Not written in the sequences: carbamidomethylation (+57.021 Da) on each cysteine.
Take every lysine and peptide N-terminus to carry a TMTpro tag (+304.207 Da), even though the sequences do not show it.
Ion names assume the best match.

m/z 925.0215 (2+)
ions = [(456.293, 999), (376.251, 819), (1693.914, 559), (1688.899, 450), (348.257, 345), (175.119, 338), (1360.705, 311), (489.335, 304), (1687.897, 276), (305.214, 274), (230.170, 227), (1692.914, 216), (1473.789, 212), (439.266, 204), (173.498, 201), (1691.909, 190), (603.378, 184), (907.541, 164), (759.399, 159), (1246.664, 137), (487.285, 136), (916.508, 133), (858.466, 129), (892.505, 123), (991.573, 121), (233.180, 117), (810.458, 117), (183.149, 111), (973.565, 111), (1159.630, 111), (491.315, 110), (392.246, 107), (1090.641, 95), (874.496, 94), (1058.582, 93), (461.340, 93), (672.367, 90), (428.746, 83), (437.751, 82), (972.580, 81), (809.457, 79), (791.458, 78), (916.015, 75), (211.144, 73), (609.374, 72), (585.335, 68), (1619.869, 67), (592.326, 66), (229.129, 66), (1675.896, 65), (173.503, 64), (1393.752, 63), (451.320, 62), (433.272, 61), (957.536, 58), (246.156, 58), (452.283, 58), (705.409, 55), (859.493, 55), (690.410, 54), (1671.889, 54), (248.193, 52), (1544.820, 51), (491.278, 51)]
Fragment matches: 175.119 = y1 | 246.156 = y2 | 456.293 = y4 | 585.335 = y5 | 672.367 = y6 | 759.399 = y7 | 858.466 = y8 | 957.536 = y9 | 1058.582 = y10 | 1159.630 = y11 | 1246.664 = y12 | 1360.705 = y13 | 1473.789 = y14 | 376.251 = b1 | 489.335 = b2 | 603.378 = b3 | 690.410 = b4 | 791.458 = b5 | 892.505 = b6 | 991.573 = b7 | 1090.641 = b8 | 1393.752 = b11 | 229.129 = y2-NH3 | 439.266 = y4-NH3 | 874.496 = b6-H2O | 973.565 = b7-H2O | 348.257 = a1 | 461.340 = a2 | 916.015 = precursor-H2O²⁺ | 916.508 = precursor-NH3²⁺ | 183.149 = internal PL-CO | 211.144 = internal PL | 305.214 = cleaved tag
Putative IDs:
#1 AINSTTVVSSEPLAR, probability 99%
PTMs: only the fixed ones
Error: +0.4 ppm
Share of listed intensity explained: 61%
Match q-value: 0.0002
Protein: GPRIN family member 3 (Gprin3, A0ABK0LZG4)
Species: Rattus norvegicus
Order not shown by the fragments: P12-L13

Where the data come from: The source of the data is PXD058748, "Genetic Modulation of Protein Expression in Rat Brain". Material from Rattus norvegicus was analysed. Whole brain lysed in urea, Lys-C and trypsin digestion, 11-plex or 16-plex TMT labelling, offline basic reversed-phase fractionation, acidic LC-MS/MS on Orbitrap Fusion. Sample details: material: whole brain. Digestion was done with trypsin. Precursors were fragmented using HCD; instrument: Orbitrap Fusion.